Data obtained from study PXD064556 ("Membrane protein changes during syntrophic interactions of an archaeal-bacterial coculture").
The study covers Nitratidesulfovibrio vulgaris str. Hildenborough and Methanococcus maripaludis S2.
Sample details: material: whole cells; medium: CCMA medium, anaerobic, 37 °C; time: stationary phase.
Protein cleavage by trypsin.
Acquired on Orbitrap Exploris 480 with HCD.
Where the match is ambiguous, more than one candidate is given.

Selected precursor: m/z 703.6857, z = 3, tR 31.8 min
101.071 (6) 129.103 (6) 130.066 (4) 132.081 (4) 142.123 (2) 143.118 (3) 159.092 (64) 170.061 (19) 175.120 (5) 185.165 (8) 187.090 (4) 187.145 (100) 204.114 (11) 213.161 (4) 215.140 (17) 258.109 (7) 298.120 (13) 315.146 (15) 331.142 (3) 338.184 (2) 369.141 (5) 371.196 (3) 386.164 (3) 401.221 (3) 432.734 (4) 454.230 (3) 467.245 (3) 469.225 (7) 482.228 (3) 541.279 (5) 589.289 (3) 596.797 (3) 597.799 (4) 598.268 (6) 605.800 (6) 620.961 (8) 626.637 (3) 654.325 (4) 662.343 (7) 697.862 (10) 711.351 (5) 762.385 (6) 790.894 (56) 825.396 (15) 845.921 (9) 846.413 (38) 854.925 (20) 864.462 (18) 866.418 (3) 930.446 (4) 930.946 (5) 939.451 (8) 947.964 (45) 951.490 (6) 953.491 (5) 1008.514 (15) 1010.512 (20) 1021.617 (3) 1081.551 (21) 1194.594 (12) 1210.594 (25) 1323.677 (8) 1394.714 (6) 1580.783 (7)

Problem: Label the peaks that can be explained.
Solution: y1 = 175.120; y2 = 338.184; y3 = 469.225; y4 = 598.268; y5 = 711.351; y6 = 825.396; y7 = 953.491; y8 = 1010.512; y9 = 1081.551; y9²⁺ = 541.279; y10 = 1210.594; y10²⁺ = 605.800; y11 = 1323.677; y11²⁺ = 662.343; y12 = 1394.714; y12²⁺ = 697.862; y13²⁺ = 762.385; y14 = 1580.783; y14²⁺ = 790.894; y15²⁺ = 854.925; y16²⁺ = 947.964; b2 = 215.140; b3 = 401.221; y10-H2O²⁺ = 596.797; y15-H2O²⁺ = 845.921; y15-NH3²⁺ = 846.413; y16-NH3²⁺ = 939.451; a2 = 187.145; int(GEA) = 258.109; int(WQ) = 315.146; int(GEAI) = 371.196; immonium Q = 101.071; immonium W = 159.092

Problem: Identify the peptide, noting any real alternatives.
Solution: TIWQGEAIEAGKNLEMYR
How sure: 90%
Likely also present: LVWGSPITNYTR [z=2] - b2 = 213.161; y5 = 654.325; y7 = 864.462; y8 = 951.490; y9 = 1008.514; y10 = 1194.594